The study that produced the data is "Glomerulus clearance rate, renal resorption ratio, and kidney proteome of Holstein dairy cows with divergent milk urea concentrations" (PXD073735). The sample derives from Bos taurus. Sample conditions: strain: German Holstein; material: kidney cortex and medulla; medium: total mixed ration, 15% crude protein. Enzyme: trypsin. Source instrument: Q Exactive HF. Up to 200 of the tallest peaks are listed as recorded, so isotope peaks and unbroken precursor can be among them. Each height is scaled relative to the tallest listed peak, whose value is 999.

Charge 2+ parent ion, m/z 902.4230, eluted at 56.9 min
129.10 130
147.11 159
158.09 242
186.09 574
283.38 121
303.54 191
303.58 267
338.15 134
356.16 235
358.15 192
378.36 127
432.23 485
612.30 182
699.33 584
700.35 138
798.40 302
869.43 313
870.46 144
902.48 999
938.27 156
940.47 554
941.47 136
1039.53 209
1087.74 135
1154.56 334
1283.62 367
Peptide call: NASTFEDVAAVSSSYQK (prob. 99%)
PTMs: none
Calculated monoisotopic mass: 1802.8323 Da
Mass error: -0.5 ppm
Share of listed intensity explained: 58%
Bond coverage: 10 of 16
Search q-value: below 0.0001
Measured neutral mass: 1802.831 Da
Fragment matches: 699.33 y6 | 186.09 b2 | 940.47 y9 | 1283.62 y12 | 1154.56 y11 | 869.43 y8 | 798.40 y7 | 158.09 a2 | 356.16 b4-H2O | 1039.53 y10 | 612.30 y5 | 147.11 y1 | 941.47 y9 M+1 | 129.10 y1-H2O